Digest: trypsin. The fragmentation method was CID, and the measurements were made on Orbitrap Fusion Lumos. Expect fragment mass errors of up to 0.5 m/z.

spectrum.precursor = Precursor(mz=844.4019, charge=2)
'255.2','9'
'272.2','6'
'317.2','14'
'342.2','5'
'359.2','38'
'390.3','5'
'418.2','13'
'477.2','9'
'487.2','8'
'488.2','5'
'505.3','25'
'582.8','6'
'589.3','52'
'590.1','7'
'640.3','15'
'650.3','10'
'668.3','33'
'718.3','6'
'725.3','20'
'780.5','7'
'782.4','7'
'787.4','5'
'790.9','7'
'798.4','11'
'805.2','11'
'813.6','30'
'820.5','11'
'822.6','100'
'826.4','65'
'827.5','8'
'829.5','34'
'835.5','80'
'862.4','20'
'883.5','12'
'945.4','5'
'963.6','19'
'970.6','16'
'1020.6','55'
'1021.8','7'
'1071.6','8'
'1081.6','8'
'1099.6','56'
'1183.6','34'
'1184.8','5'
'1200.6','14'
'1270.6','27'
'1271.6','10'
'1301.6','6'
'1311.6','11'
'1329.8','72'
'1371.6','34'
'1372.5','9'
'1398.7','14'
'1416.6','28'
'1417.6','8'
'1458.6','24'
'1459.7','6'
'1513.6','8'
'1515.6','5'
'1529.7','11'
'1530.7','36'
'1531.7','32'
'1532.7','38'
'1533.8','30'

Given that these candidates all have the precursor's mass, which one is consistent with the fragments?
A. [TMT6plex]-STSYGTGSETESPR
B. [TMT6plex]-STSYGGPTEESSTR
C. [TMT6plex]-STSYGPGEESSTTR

Pick A, [TMT6plex]-STSYGTGSETESPR. Totals of matched b and y ions: 25 for A, 12 for B and 13 for C.

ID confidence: 99%
Assigned peaks: 255.2 y2-17 | 272.2 y2 | 317.2 b1 | 342.2 y3-17 | 359.2 y3 | 390.3 a2 | 418.2 b2 | 477.2 a3 | 487.2 b3-18 | 505.3 b3 | 589.3 y5 | 590.1 y5 isotope | 640.3 a4 | 650.3 b4-18 | 668.3 b4 | 718.3 y6 | 725.3 b5 | 787.4 y7-18 | 798.4 a6 | 826.4 b6 | 827.5 b6 isotope | 835.5 parent-18^2 | 862.4 y8 | 883.5 b7 | 945.4 y9-18 | 963.6 y9 | 970.6 b8 | 1020.6 y10 | 1071.6 a9 | 1081.6 b9-18 | 1099.6 b9 | 1183.6 y11 | 1184.8 y11 isotope | 1200.6 b10 | 1270.6 y12 | 1271.6 y12 isotope | 1301.6 a11 | 1311.6 b11-18 | 1371.6 y13 | 1372.5 y13 isotope | 1398.7 b12-18 | 1416.6 b12 | 1417.6 b12 isotope | 1513.6 b13